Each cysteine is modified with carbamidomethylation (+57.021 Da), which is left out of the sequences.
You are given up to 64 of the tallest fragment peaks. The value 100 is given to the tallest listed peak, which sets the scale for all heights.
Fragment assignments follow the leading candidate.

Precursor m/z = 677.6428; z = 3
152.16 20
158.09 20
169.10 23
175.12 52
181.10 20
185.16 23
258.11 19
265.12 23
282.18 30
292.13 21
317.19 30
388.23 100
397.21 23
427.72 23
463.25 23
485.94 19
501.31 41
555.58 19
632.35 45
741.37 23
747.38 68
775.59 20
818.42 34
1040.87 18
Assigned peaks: 175.12 y1+, 317.19 y3+, 388.23 y4+, 501.31 y5+, 632.35 y6+, 747.38 y7+, 818.42 y8+, 292.13 b3+, 158.09 y1-NH3+, 258.11 internal GAE
Sequence: YAGAEVTGFDSDADMIAAAR (confidence 90%)
Modifications: none
Molecular formula: C86H131N23O32S
Theoretical neutral mass: 2029.9051 Da
Backbone bonds with an ion: 8 of 19
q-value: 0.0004
Source protein: Trans-aconitate methyltransferase (tam, Q1LH92)
Taxon: Cupriavidus metallidurans
Residues the ladder does not order: Y1-G3, A4-D12

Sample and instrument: The sample was prepared from Cupriavidus metallidurans CH34. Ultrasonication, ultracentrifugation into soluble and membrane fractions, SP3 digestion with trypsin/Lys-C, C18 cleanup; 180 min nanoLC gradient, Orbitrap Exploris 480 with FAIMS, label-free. The sample: medium: Tris-buffered mineral salt medium with sodium gluconate. Digestion of the proteins employed trypsin. The spectra come from Orbitrap Exploris 480, and fragmentation was by HCD.